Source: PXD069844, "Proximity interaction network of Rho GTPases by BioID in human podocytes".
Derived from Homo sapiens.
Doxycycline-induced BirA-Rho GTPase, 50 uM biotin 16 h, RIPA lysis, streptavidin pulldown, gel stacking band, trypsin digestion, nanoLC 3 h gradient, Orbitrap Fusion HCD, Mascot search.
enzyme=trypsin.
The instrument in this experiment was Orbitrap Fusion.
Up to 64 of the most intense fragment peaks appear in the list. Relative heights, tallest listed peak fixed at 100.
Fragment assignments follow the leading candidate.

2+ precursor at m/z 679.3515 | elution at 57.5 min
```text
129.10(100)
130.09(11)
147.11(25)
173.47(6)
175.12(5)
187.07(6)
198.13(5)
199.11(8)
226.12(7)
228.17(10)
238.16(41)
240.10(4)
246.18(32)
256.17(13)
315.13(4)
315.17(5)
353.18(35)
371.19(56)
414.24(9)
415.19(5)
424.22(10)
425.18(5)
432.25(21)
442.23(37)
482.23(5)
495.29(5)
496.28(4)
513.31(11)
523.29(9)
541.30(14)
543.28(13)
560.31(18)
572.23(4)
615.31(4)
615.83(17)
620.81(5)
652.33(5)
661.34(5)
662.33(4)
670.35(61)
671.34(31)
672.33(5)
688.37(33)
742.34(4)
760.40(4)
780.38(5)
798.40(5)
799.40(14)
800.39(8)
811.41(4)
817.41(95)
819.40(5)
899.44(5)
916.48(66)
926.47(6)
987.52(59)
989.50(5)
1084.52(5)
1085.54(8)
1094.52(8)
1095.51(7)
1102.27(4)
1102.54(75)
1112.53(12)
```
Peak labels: 129.10 -> y1-18 | 130.09 -> y1-17 | 147.11 -> y1 | 187.07 -> internal DA | 228.17 -> a2 | 238.16 -> b2-18 | 246.18 -> y2 | 256.17 -> b2 | 315.13 -> internal QGE | 315.17 -> internal KDA | 353.18 -> b3-18 | 371.19 -> b3 | 414.24 -> y4-18 | 415.19 -> internal DAVE | 424.22 -> b4-18 | 432.25 -> y4 | 442.23 -> b4 | 513.31 -> a5 | 523.29 -> b5-18 | 541.30 -> b5 | 543.28 -> y5-17 | 560.31 -> y5 | 615.83 -> y11(2+) | 652.33 -> b6-18 | 670.35 -> b6 | 671.34 -> y6-17 | 688.37 -> y6 | 798.40 -> b7 | 799.40 -> y7-18 | 800.39 -> y7-17 | 817.41 -> y7 | 916.48 -> y8 | 987.52 -> y9 | 1094.52 -> b10-18 | 1095.51 -> b10-17 | 1102.54 -> y10 | 1112.53 -> b10
Best candidate: (+27.99)-VKDAVEQQGEVK
Confidence: 0.90
Precursor error: -0.0 ppm
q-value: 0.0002
From protein: Cell growth-regulating nucleolar protein (LYAR, Q9NX58)
Species: Homo sapiens
Order taken from the database: G9-E10